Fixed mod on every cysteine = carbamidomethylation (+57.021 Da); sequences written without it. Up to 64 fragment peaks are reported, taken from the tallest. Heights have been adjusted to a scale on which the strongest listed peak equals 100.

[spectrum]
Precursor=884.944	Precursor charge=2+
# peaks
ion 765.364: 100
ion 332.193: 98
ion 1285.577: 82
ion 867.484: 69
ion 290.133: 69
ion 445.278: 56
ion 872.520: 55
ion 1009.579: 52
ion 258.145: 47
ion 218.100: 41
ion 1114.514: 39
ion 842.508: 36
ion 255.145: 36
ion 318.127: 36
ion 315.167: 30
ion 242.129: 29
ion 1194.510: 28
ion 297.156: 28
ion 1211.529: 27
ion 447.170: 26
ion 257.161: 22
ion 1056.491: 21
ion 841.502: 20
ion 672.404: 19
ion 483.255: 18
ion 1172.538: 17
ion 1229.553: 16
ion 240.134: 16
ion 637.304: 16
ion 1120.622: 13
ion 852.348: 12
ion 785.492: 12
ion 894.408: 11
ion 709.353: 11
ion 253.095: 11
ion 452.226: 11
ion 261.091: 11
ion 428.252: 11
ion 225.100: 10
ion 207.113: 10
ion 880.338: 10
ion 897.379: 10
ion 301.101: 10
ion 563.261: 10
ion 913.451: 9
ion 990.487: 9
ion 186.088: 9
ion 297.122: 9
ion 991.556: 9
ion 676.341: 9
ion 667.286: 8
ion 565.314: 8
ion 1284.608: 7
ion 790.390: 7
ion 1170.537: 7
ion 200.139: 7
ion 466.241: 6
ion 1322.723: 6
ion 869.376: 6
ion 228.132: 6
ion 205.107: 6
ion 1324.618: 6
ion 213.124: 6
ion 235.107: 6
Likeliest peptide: WMEANQHSLNILGQK (confidence 99%)
Mods: none
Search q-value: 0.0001
Order not fixed by the main ion series: W1-M2, A4-Q6, G13-K15
Annotation:
- y3, 332.193
- y4, 445.278
- y6, 672.404
- y7, 785.492
- y8, 872.520
- y9, 1009.579
- y12, 1322.723
- b2, 318.127
- b3, 447.170
- b10, 1211.529
- b11, 1324.618
- y2-H2O, 257.161
- y2-NH3, 258.145
- y3-NH3, 315.167
- y4-NH3, 428.252
- y10-NH3, 1120.622
- b7-NH3, 880.338
- b10-NH3, 1194.510
- a2, 290.133
- int. AN, 186.088
- int. LN-CO, 200.139
- int. HS, 225.100
- int. LN, 228.132
- int. ME, 261.091
- int. HSLN, 452.226
- int. QHSL, 466.241

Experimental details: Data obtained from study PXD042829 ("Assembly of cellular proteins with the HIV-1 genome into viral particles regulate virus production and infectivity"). In terms of species, the sample is from Homo sapiens. Experimental condition: strain: SupT1; material: Flag immunoprecipitate from cell lysate. Proteins were cut into peptides with trypsin. Analysis was carried out on Q Exactive. Multiply charged fragments may be listed at their singly charged m/z, since the data were charge-deconvoluted.